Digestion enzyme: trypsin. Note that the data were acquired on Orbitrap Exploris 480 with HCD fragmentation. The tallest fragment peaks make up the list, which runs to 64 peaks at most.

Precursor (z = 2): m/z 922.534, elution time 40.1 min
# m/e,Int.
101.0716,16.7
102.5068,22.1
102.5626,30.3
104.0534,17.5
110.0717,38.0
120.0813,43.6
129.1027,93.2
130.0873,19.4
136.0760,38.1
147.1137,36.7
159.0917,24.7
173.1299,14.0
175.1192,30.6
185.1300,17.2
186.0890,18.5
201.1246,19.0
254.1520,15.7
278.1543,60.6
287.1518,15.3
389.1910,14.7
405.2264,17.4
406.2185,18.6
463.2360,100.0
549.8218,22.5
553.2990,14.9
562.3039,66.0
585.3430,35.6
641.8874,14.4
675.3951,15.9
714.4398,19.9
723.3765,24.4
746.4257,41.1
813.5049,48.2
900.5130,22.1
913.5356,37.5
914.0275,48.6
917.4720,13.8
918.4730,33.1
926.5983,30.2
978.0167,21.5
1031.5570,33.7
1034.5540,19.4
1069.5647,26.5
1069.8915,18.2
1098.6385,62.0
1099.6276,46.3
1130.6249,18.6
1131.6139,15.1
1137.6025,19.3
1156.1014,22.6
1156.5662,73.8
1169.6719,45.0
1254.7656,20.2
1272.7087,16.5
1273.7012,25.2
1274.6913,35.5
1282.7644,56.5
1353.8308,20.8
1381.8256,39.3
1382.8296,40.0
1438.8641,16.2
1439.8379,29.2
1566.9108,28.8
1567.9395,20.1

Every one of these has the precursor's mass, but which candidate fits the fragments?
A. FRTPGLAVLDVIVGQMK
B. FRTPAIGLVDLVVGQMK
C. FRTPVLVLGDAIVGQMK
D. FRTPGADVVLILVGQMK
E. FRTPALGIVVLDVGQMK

C, namely FRTPVLVLGDAIVGQMK. Count of matched b and y ions: 15 for A, 12 for B, 24 for C, 15 for D and 12 for E.

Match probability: 99%
Fragment ions: 463.2360 = y4 | 129.1027 = y1-18 | 562.3039 = y5 | 1098.6385 = b10 | 278.1543 = y2 | 1282.7644 = b12 | 914.0275 = p-17^2 | 813.5049 = b7 | 1169.6719 = b11 | 120.0813 = F immonium | 746.4257 = y7 | 1382.8296 = b13 M+1 | 1381.8256 = b13 | 913.5356 = p-18^2 | 147.1137 = y1 | 585.3430 = b11^2 | 1031.5570 = y10 | 918.4730 = y9 | 926.5983 = b8 | 1439.8379 = y14 | 1566.9108 = b15 | 549.8218 = b10^2 | 1353.8308 = a13 | 1254.7656 = a12 | 714.4398 = b6 | 130.0873 = y1-17 | 406.2185 = y3 | 1130.6249 = y11 | 186.0890 = internal GQ | 104.0534 = M immonium | 405.2264 = b3 | 185.1300 = internal AI | 101.0716 = Q immonium | 1438.8641 = b14 | 675.3951 = y6 | 287.1518 = b2-17 | 389.1910 = y3-17 | 641.8874 = b12^2